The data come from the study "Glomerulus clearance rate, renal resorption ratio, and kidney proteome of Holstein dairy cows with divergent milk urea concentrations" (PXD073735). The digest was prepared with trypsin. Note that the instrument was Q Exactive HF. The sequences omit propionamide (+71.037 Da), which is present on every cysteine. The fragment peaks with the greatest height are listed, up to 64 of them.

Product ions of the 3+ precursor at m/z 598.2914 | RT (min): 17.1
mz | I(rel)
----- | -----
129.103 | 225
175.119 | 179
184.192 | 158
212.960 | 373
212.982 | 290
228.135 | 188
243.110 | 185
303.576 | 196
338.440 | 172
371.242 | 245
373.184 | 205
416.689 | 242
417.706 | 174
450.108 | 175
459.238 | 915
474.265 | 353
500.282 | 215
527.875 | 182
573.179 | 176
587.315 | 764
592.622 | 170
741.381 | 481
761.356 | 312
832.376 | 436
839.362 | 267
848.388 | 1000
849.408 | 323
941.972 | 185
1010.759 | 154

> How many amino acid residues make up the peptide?
Length: 15 residues.

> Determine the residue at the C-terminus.
It is arginine (R).

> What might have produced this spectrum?
RTDKDSEISCSEPVR - strong

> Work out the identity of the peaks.
175.119 y1+; 371.242 y3+; 373.184 b3+; 416.689 b7++; 500.282 y4+; 587.315 y5+; 592.622 p-NH3+++; 761.356 y6+; 832.376 b7+; 848.388 y7+

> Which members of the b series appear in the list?
b3 and b7.

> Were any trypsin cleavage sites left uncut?
It contains 2, located after R1 and K4.

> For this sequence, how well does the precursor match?
Theory gives m/z 598.2880; the error is then +5.7 ppm.